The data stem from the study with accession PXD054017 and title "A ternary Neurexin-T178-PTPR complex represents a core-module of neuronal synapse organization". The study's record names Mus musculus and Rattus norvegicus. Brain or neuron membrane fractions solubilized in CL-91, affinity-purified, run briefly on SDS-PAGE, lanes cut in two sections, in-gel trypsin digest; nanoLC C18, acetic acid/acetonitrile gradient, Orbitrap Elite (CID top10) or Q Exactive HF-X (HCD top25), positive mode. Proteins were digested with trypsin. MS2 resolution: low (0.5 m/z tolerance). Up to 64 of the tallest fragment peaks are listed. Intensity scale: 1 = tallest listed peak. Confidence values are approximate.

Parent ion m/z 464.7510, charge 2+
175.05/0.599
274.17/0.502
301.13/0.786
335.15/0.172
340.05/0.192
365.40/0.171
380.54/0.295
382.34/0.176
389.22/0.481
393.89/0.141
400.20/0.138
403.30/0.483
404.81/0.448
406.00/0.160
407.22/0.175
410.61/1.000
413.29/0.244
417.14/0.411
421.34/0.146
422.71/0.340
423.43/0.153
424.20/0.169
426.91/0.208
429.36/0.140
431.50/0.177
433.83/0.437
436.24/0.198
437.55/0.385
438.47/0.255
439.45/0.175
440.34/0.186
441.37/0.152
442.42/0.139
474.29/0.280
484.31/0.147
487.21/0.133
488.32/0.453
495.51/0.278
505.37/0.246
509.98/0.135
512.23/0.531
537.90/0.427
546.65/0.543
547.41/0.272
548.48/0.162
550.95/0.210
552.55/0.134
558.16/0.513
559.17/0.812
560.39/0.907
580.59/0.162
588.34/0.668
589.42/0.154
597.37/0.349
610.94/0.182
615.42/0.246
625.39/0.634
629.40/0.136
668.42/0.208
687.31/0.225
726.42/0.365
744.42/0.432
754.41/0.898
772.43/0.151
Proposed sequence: [Formyl]-RGQAALER
Certainty: 0.90
Molecular formula: C37H65N15O13; Stretches of unproven order: none
Ion assignments: y1 175.05, y3-NH3 400.20, y3 417.14, b4-NH3 424.20, y4 488.32, b5 512.23, y5 559.17, b6 625.39, y6 687.31, y7 744.42, b7 754.41